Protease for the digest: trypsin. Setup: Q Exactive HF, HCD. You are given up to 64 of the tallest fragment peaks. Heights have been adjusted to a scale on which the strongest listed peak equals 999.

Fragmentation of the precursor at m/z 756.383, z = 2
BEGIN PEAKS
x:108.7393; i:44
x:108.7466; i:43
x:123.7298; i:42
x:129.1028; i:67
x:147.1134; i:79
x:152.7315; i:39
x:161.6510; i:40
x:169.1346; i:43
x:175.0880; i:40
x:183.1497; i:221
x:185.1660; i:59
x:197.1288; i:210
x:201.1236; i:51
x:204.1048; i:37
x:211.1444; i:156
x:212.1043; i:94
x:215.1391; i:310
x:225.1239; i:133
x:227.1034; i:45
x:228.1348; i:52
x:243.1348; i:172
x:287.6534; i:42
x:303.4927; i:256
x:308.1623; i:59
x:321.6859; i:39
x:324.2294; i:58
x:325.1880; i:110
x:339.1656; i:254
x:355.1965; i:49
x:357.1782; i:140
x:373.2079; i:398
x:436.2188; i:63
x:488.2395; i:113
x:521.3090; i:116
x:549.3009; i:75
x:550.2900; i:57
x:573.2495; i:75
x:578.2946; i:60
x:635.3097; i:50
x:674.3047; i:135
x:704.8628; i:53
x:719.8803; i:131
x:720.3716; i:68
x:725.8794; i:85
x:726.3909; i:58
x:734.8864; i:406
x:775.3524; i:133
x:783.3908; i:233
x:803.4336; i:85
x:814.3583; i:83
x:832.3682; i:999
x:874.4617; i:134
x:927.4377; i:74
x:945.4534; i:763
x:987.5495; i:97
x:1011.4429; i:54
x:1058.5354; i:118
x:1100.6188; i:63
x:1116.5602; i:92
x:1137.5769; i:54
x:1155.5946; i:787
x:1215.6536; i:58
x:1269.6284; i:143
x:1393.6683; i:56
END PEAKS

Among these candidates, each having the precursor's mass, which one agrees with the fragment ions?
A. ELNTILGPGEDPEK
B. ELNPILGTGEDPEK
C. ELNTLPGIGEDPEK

B, that is, ELNPILGTGEDPEK.

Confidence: 99%
Identified fragments: 147.11 -> y1, 373.21 -> y3, 488.24 -> y4, 674.30 -> y6, 775.35 -> y7, 832.37 -> y8, 945.45 -> y9, 1058.54 -> y10, 1155.59 -> y11, 578.29 -> y11 2+, 1269.63 -> y12, 635.31 -> y12 2+, 243.13 -> b2, 357.18 -> b3, 129.10 -> y1-H2O, 355.20 -> y3-H2O, 814.36 -> y8-H2O, 927.44 -> y9-H2O, 1137.58 -> y11-H2O, 225.12 -> b2-H2O, 339.17 -> b3-H2O, 436.22 -> b4-H2O, 549.30 -> b5-H2O, 550.29 -> b5-NH3, 215.14 -> a2, 183.15 -> PI-CO internal, 211.14 -> PI internal, 212.10 -> NP internal, 227.10 -> PE internal, 228.13 -> LN internal, 324.23 -> PIL internal, 325.19 -> LNP internal